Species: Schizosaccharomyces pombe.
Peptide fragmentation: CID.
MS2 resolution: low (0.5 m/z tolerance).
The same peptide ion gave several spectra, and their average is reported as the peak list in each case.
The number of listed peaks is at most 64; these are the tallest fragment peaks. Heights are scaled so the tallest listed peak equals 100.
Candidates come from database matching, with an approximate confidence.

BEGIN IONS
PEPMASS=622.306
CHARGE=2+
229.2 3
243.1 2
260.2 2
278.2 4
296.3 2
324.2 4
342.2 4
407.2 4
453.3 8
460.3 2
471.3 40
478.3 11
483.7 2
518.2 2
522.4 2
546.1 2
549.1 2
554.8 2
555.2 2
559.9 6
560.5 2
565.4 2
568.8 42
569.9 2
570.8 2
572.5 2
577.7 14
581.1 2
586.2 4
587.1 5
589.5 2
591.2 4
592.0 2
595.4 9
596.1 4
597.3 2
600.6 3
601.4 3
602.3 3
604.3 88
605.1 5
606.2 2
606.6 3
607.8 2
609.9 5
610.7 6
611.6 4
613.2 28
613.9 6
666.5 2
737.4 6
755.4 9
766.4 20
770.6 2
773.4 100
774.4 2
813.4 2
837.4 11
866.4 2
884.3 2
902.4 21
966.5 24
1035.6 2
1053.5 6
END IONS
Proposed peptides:
- ELVEPPTAESTA: confident
Modifications: none
Elemental formula: C53H86N12O22
Intensity explained: 52%
Backbone bonds with an ion: 6 of 11
Organism: Schizosaccharomyces pombe
Order not shown by the fragments: E1-V3, P5-T7, T11-A12
Peak assignments: 278.2 y3; 324.2 b3-H2O; 342.2 b3; 407.2 y4; 453.3 b4-H2O; 471.3 b4; 478.3 y5; 613.2 precursor-H2O(2+); 755.4 y8-H2O; 766.4 b7; 773.4 y8; 774.4 y8 13C; 837.4 b8; 902.4 y9; 966.5 b9; 1053.5 b10